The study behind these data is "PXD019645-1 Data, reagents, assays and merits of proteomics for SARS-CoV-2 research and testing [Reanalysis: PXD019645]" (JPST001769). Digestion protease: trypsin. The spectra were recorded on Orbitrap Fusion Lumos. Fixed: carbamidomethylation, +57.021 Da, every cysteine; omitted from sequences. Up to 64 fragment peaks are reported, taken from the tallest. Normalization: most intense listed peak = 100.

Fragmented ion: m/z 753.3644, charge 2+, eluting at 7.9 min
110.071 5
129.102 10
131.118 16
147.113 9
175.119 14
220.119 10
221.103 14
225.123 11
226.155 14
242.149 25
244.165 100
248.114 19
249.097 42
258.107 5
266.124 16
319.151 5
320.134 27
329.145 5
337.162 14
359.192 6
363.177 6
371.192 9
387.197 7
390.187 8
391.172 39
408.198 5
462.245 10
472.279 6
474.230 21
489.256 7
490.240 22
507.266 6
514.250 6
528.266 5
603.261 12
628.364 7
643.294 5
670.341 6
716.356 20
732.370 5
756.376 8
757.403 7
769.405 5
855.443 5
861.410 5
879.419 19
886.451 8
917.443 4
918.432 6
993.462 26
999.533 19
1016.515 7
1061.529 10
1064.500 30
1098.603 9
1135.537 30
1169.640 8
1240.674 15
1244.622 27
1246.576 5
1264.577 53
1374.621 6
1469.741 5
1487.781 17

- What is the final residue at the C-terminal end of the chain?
  Arginine (R)

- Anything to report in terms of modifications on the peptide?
  No, none.

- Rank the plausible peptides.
  LQEAANYIESPDR
P(correct): 0.99

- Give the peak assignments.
  175.119	y1
225.123	b2-NH3
242.149	b2
329.145	int. QEA
371.192	b3
387.197	y3
474.230	y4
716.356	y6
861.410	y7-H2O
879.419	y7
993.462	y8
1064.500	y9
1135.537	y10
1246.576	y11-H2O
1264.577	y11
1374.621	y12-H2O

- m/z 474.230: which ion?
  The ion at m/z 474.230 is y4, corresponding to the last 4 residues (SPDR), charge 1+.